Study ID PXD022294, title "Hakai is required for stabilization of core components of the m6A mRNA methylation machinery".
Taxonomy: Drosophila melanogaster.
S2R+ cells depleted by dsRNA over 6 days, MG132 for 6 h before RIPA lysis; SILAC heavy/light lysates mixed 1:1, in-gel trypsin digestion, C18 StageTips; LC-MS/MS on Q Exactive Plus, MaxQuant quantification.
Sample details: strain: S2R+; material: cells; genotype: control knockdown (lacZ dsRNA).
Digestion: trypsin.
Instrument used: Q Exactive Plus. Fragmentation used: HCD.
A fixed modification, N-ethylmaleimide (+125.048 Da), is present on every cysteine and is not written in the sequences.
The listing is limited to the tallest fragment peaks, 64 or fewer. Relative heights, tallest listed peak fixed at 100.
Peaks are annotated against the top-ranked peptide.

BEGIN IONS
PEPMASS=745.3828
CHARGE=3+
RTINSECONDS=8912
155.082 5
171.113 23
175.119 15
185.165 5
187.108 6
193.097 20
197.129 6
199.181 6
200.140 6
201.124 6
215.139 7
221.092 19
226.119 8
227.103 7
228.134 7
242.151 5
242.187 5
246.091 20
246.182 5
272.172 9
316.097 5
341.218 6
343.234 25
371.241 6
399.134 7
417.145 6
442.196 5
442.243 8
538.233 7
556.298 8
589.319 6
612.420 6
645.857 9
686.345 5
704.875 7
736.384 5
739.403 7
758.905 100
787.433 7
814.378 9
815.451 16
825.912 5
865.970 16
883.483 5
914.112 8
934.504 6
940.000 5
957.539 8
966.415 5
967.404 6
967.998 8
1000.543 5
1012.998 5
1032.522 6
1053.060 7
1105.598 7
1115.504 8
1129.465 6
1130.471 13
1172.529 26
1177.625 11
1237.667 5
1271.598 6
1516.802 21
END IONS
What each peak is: 175.119 = y(1) +R; 272.172 = y(2) +P; 371.241 = y(3) +V; 612.420 = y(5) +KI; 957.539 = y(8) +TQ(deam)D; 1177.625 = y(10) +GY; 589.319 = y(10)^2; 645.857 = y(11)^2 +L; 1516.802 = y(13) +PE; 758.905 = y(13)^2; 815.451 = y(14)^2 +L; 865.970 = y(15)^2 +T; 967.998 = y(17)^2 +GM(ox); 1032.522 = y(18)^2 +E; 171.113 = b(2) +VA
Sequences that fit:
1) VAEGM(ox)TLPELGYTQ(deam)DKIVPR - 95%
PTMs: oxidation on M5 and deamidation on Q14
Elemental formula: C98H160N24O33S
Calculated mass: 2233.1300 Da
Precursor error: -1.5 ppm
Explained intensity: 40%
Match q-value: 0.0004
Source protein: Pyruvate carboxylase (Pcb, Q0E9E2)
Species: Drosophila melanogaster
Measured neutral mass: 2233.127 Da
Residues whose order the peaks leave open: V1-A2, G4-M5, P8-E9, G11-Y12, T13-D15, K16-I17